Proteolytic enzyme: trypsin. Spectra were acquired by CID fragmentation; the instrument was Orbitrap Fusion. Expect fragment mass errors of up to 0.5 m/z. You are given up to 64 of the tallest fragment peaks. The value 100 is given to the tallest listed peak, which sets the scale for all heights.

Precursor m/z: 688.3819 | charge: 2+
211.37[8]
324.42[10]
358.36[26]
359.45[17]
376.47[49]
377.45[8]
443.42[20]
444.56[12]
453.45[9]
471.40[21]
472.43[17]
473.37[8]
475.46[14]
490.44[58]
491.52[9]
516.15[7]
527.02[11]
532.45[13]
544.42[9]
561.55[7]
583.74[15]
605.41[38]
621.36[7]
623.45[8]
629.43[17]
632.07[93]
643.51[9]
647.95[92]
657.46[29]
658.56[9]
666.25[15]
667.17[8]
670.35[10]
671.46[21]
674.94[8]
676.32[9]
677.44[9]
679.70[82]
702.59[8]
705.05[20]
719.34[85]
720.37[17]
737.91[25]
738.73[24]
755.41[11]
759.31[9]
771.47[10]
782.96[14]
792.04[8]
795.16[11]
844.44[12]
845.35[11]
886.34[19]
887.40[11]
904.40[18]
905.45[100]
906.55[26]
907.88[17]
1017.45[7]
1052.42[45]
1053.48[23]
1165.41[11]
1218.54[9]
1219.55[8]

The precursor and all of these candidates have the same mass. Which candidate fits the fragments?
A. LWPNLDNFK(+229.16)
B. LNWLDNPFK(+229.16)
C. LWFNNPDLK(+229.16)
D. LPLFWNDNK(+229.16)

Select D (LPLFWNDNK(+229.16)). The number of matched b and y ions is 3 for A, 3 for B, 5 for C and 17 for D.

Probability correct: 99%
Ion assignments: 905.45 is y5, 632.07 is y8++, 719.34 is y4, 679.70 is prec-H2O++, 490.44 is y2, 376.47 is y1, 1052.42 is y6, 605.41 is y3, 657.46 is b5, 906.55 is y5 isotope, 358.36 is y1-H2O, 1053.48 is y6 isotope, 471.40 is b4, 886.34 is b7, 720.37 is y4 isotope, 887.40 is b7 isotope, 527.02 is y6++, 324.42 is b3, 771.47 is b6, 453.45 is b4-H2O or y5++, 491.52 is y2 isotope, 658.56 is b5 isotope, 377.45 is y1 isotope, 702.59 is y4-NH3, 211.37 is b2